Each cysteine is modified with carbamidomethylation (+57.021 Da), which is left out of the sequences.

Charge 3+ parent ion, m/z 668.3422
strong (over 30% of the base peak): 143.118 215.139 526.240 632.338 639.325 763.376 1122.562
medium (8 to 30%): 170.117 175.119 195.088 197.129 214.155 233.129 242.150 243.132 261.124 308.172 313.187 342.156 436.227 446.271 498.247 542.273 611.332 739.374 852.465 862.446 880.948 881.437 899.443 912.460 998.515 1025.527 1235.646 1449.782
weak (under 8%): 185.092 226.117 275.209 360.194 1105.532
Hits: {"EIPSFGHLPYVMGEGNKK": 0.99}
Modifications: none; Theoretical neutral mass: 2001.9982 Da; Explained intensity: 63%; Bonds covered: 8 of 17; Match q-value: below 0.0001; Organism: Streptomyces peucetius; Precursor neutral mass: 2002.005 Da
What each peak is:
275.21  y2
446.27  y4
632.34  y6
763.38  y7
862.45  y8
1122.56  y10
1235.65  y11
880.95  y16++
243.13  b2
1105.53  y10-NH3
215.14  a2
185.09  internal PS
195.09  internal GH
233.13  internal PY-CO
261.12  internal PY
308.17  internal GHL
342.16  internal FGH
360.19  internal PYV
526.24  internal PSFGH
639.33  internal PSFGHL

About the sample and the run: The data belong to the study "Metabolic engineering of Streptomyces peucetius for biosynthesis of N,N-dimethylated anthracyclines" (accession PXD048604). The sample originates from Streptomyces peucetius subsp. caesius. The peptides result from digestion with trypsin. MS instrument: Q Exactive HF | fragmentation: HCD.